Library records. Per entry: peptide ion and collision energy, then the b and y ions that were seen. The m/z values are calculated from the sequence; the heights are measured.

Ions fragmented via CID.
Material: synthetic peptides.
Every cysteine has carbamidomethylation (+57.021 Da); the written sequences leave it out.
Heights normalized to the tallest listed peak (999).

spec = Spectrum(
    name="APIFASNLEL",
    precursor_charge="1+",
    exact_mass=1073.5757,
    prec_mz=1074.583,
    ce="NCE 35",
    peak_list=[(374.229,7,"y(3)"),(429.250,77,"b(4)"),(488.271,28,"y(4)"),(500.287,81,"b(5)"),(575.304,12,"y(5)"),(587.319,79,"b(6)"),(646.341,112,"y(6)"),(701.362,157,"b(7)"),(793.409,223,"y(7)"),(814.446,456,"b(8)"),(906.493,24,"y(8)"),(943.488,999,"b(9)"),(1003.546,33,"y(9)")]
)

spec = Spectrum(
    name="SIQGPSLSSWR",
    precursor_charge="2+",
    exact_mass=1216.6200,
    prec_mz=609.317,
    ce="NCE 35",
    peak_list=[(175.119,7,"y(1)"),(201.123,43,"b(2)"),(329.182,101,"b(3)"),(361.198,33,"y(2)"),(368.193,17,"y(6)++"),(386.203,72,"b(4)"),(416.719,13,"y(7)++"),(445.230,5,"y(8)++"),(448.230,92,"y(3)"),(483.256,8,"b(5)"),(509.259,999,"y(9)++"),(535.262,180,"y(4)"),(565.801,18,"y(10)++"),(570.288,24,"b(6)"),(648.346,41,"y(5)"),(683.372,54,"b(7)"),(735.378,14,"y(6)"),(770.404,30,"b(8)"),(832.431,238,"y(7)"),(857.436,10,"b(9)"),(889.453,522,"y(8)"),(1017.511,137,"y(9)"),(1043.516,21,"b(10)")]
)

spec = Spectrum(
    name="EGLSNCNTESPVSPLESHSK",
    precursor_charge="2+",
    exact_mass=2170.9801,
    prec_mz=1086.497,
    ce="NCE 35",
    peak_list=[(371.204,37,"y(3)"),(387.187,6,"b(4)"),(458.236,172,"y(4)"),(501.230,25,"b(5)"),(540.788,8,"y(10)++"),(584.304,5,"y(11)++"),(587.278,91,"y(5)"),(661.261,11,"b(6)"),(699.349,13,"y(13)++"),(700.362,27,"y(6)"),(756.370,28,"y(14)++"),(775.304,41,"b(7)"),(797.415,767,"y(7)"),(836.386,38,"y(15)++"),(876.352,38,"b(8)"),(884.447,999,"y(8)"),(893.407,106,"y(16)++"),(936.923,148,"y(17)++"),(983.516,40,"y(9)"),(993.465,91,"y(18)++"),(1005.394,125,"b(9)"),(1013.445,105,"b(19)++"),(1021.976,121,"y(19)++"),(1080.568,92,"y(10)"),(1092.426,20,"b(10)"),(1167.600,729,"y(11)"),(1189.479,7,"b(11)"),(1288.547,156,"b(12)"),(1296.643,169,"y(12)"),(1375.579,96,"b(13)"),(1397.691,138,"y(13)"),(1472.632,2,"b(14)"),(1511.734,115,"y(14)"),(1585.716,22,"b(15)"),(1671.764,55,"y(15)"),(1714.759,46,"b(16)"),(1785.807,18,"y(16)"),(1801.791,16,"b(17)"),(1872.839,7,"y(17)"),(1938.850,16,"b(18)")]
)

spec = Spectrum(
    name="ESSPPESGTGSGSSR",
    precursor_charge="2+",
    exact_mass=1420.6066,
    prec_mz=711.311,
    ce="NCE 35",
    peak_list=[(217.082,1,"b(2)"),(262.151,8,"y(2)"),(304.114,2,"b(3)"),(326.156,1,"y(7)++"),(349.183,8,"y(3)"),(398.183,1,"y(9)++"),(401.167,1,"b(4)"),(406.204,28,"y(4)"),(493.237,21,"y(5)"),(498.219,4,"b(5)"),(511.231,21,"y(11)++"),(550.258,52,"y(6)"),(559.757,999,"y(12)++"),(603.273,211,"y(13)++"),(627.262,16,"b(6)"),(646.789,5,"y(14)++"),(651.306,30,"y(7)"),(708.327,1,"y(8)"),(714.294,1,"b(7)"),(771.316,5,"b(8)"),(795.359,131,"y(9)"),(872.363,10,"b(9)"),(924.402,21,"y(10)"),(929.385,3,"b(10)"),(1016.417,5,"b(11)"),(1021.454,71,"y(11)"),(1073.438,2,"b(12)"),(1118.507,41,"y(12)"),(1160.470,2,"b(13)"),(1205.539,5,"y(13)"),(1247.502,2,"b(14)"),(1292.571,1,"y(14)")]
)

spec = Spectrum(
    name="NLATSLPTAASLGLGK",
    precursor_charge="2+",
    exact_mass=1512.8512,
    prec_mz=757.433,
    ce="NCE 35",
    peak_list=[(228.134,28,"b(2)"),(299.171,44,"b(3)"),(317.218,9,"y(3)"),(374.240,23,"y(4)"),(400.219,47,"b(4)"),(409.243,1,"y(9)++"),(457.769,3,"y(10)++"),(487.251,28,"b(5)"),(487.324,28,"y(5)"),(514.311,1,"y(11)++"),(557.827,5,"y(12)++"),(574.356,48,"y(6)"),(600.335,257,"b(6)"),(608.351,8,"y(13)++"),(643.869,62,"y(14)++"),(645.393,47,"y(7)"),(697.388,6,"b(7)"),(700.411,8,"y(15)++"),(716.430,15,"y(8)"),(798.436,1,"b(8)"),(817.478,8,"y(9)"),(869.473,14,"b(9)"),(914.531,999,"y(10)"),(940.510,23,"b(10)"),(1027.542,140,"b(11)"),(1027.615,140,"y(11)"),(1114.647,164,"y(12)"),(1140.626,12,"b(12)"),(1197.647,14,"b(13)"),(1215.694,190,"y(13)"),(1286.731,96,"y(14)"),(1310.731,31,"b(14)"),(1367.753,6,"b(15)")]
)

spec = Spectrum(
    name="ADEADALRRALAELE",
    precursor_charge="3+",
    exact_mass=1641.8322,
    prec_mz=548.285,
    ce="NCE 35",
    peak_list=[(187.071,59,"b(2)"),(261.145,118,"y(2)"),(316.114,25,"b(3)"),(387.151,10,"b(4)"),(390.187,11,"y(3)"),(401.227,1,"y(7)++"),(421.704,3,"b(8)++"),(479.277,6,"y(8)++"),(499.754,68,"b(9)++"),(502.178,7,"b(5)"),(535.819,8,"y(9)++"),(571.338,19,"y(10)++"),(573.215,2,"b(6)"),(574.308,3,"y(5)"),(627.333,69,"b(12)++"),(628.852,66,"y(11)++"),(645.345,1,"y(6)"),(686.299,2,"b(7)"),(728.891,633,"y(13)++"),(748.397,999,"b(14)++"),(786.405,89,"y(14)++"),(801.446,1,"y(7)"),(842.400,1,"b(8)"),(957.548,1,"y(8)"),(998.501,1,"b(9)"),(1253.660,1,"b(12)")]
)

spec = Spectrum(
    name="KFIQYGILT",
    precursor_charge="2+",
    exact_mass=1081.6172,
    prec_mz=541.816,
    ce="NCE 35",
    peak_list=[(233.150,293,"y(2)"),(259.160,2,"b(4)++"),(276.171,12,"b(2)"),(340.692,1,"b(5)++"),(346.234,8,"y(3)"),(369.203,12,"b(6)++"),(389.255,113,"b(3)"),(403.255,53,"y(4)"),(425.745,155,"b(7)++"),(482.287,999,"b(8)++"),(517.313,144,"b(4)"),(566.318,167,"y(5)"),(680.377,126,"b(5)"),(694.377,103,"y(6)"),(737.398,61,"b(6)"),(807.461,17,"y(7)"),(850.482,992,"b(7)"),(954.529,2,"y(8)"),(963.566,370,"b(8)")]
)

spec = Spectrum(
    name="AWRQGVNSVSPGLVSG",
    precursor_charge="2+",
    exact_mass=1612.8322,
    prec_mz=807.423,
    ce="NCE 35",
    peak_list=[(258.124,4,"b(2)"),(262.140,12,"y(3)"),(375.224,8,"y(4)"),(414.225,46,"b(3)"),(432.245,3,"y(5)"),(529.298,702,"y(6)"),(542.283,35,"b(4)"),(543.278,19,"b(10)++"),(599.305,17,"b(5)"),(616.330,580,"y(7)"),(620.315,20,"b(12)++"),(676.857,407,"b(13)++"),(678.865,52,"y(14)++"),(698.373,131,"b(6)"),(715.398,28,"y(8)"),(726.391,999,"b(14)++"),(769.907,340,"b(15)++"),(771.905,8,"y(15)++"),(812.416,11,"b(7)"),(899.448,39,"b(8)"),(916.473,57,"y(10)"),(998.517,747,"b(9)"),(1015.542,8,"y(11)"),(1072.563,28,"y(12)"),(1085.549,951,"b(10)"),(1182.601,12,"b(11)"),(1200.622,61,"y(13)"),(1239.623,17,"b(12)"),(1352.707,70,"b(13)"),(1356.723,17,"y(14)"),(1451.775,3,"b(14)")]
)

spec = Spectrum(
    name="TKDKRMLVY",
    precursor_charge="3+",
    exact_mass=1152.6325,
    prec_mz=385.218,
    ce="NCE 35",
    peak_list=[(173.092,2,"b(3)++"),(182.081,197,"y(1)"),(230.150,16,"b(2)"),(237.140,1,"b(4)++"),(281.150,15,"y(2)"),(341.191,3,"y(5)++"),(345.177,44,"b(3)"),(394.234,1,"y(3)"),(405.239,86,"y(6)++"),(437.252,37,"b(7)++"),(473.272,43,"b(4)"),(486.787,999,"b(8)++"),(525.274,2,"y(4)"),(526.800,12,"y(8)++"),(629.373,5,"b(5)"),(681.375,1,"y(5)"),(760.413,1,"b(6)"),(809.470,1,"y(6)"),(873.497,1,"b(7)"),(924.497,1,"y(7)")]
)

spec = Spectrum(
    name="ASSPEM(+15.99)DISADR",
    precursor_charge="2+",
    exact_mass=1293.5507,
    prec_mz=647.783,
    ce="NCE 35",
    peak_list=[(246.108,2,"b(3)"),(290.146,26,"y(2)"),(343.161,2,"b(4)"),(361.183,48,"y(3)"),(412.184,6,"y(7)++"),(448.215,157,"y(4)"),(472.204,8,"b(5)"),(476.706,12,"y(8)++"),(525.232,999,"y(9)++"),(561.299,46,"y(5)"),(568.748,803,"y(10)++"),(612.264,40,"y(11)++"),(619.239,189,"b(6)"),(676.326,39,"y(6)"),(734.266,14,"b(7)"),(823.361,64,"y(7)"),(847.350,53,"b(8)"),(934.382,20,"b(9)"),(952.404,20,"y(8)"),(1005.419,9,"b(10)"),(1049.457,87,"y(9)"),(1120.446,25,"b(11)"),(1136.489,24,"y(10)")]
)

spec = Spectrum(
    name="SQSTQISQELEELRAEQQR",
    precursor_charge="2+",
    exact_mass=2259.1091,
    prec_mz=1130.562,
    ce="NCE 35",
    peak_list=[(404.178,21,"b(4)"),(431.236,518,"y(3)"),(532.236,68,"b(5)"),(560.279,181,"y(4)"),(579.797,17,"y(9)++"),(631.316,703,"y(5)"),(636.339,182,"y(10)++"),(645.320,112,"b(6)"),(700.860,79,"y(11)++"),(732.352,28,"b(7)"),(787.417,92,"y(6)"),(808.405,464,"y(13)++"),(815.408,14,"b(14)++"),(860.411,46,"b(8)"),(864.947,408,"y(14)++"),(900.501,999,"y(7)"),(915.447,17,"b(16)++"),(928.977,255,"y(15)++"),(979.500,415,"y(16)++"),(989.453,135,"b(9)"),(1023.017,612,"y(17)++"),(1029.544,690,"y(8)"),(1043.506,22,"b(18)++"),(1087.046,66,"y(18)++"),(1102.537,58,"b(10)"),(1158.586,81,"y(9)"),(1231.580,104,"b(11)"),(1271.670,584,"y(10)"),(1360.623,104,"b(12)"),(1400.713,77,"y(11)"),(1473.707,27,"b(13)"),(1528.771,49,"y(12)"),(1615.803,109,"y(13)"),(1629.808,289,"b(14)"),(1700.845,89,"b(15)"),(1728.887,18,"y(14)"),(1829.888,619,"b(16)"),(1957.946,104,"b(17)"),(1957.994,104,"y(16)")]
)